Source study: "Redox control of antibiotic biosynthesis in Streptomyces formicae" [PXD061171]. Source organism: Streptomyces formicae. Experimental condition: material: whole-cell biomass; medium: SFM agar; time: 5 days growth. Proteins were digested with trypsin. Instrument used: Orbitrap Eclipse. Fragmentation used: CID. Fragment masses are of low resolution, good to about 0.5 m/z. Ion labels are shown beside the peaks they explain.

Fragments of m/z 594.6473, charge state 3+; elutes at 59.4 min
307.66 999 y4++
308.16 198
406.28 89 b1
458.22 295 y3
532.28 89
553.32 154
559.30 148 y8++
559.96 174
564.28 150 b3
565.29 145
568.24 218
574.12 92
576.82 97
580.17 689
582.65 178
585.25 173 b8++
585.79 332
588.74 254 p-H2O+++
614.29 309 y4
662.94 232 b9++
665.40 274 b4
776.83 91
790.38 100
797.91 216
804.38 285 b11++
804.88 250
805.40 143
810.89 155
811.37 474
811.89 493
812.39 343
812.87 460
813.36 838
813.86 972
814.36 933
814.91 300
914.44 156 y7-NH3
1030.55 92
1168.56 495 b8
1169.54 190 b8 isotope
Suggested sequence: (tmtpro)-TSATWTTDRPWR (confident, 99%)
Calculated monoisotopic mass: 1780.9181 Da
Explained intensity: 33%
Cleavages seen: 6 of 11
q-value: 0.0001
Protein: 1-pyrroline-4-hydroxy-2-carboxylate deaminase (KY5_6954c, A0A291QK70)
Position in protein: 2-13
Species: Streptomyces formicae
Neutral mass: 1780.920 Da
Order not shown by the fragments: S2-A3, W5-D8, P10-W11